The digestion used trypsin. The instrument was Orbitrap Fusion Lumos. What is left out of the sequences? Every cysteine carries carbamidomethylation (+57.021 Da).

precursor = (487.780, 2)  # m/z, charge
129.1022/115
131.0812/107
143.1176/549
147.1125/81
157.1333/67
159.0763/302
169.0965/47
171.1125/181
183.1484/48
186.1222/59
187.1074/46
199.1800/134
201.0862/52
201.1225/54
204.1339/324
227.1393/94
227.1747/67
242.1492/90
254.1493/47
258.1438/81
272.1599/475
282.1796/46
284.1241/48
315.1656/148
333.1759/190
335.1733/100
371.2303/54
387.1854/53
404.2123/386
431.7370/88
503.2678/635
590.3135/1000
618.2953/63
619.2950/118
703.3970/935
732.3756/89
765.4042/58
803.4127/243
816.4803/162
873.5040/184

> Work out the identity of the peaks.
{"129.1022": "y1-18", "131.0812": "a2", "143.1176": "internal GL-28", "147.1125": "y1", "159.0763": "b2", "171.1125": "internal GL", "186.1222": "y2-18", "187.1074": "y2-17", "199.1800": "internal LL-28", "201.0862": "internal AE", "201.1225": "internal LS", "204.1339": "y2", "227.1747": "internal LL", "254.1493": "b3-18", "258.1438": "internal SVA", "272.1599": "b3", "315.1656": "y3-18", "333.1759": "y3", "371.2303": "internal GLLS", "387.1854": "y4-17", "404.2123": "y4", "590.3135": "y6", "703.3970": "y7", "816.4803": "y8", "873.5040": "y9"}

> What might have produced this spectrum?
TGLLSVAEGK
ID confidence: very strong

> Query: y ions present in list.
y1, y2, y3, y4, y6, y7, y8 and y9.

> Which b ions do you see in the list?
b2 and b3.

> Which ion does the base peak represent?
Peak m/z 590.3135 -> y6: the last 6 residues (SVAEGK), charge 1+.

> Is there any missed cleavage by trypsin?
No missed cleavages.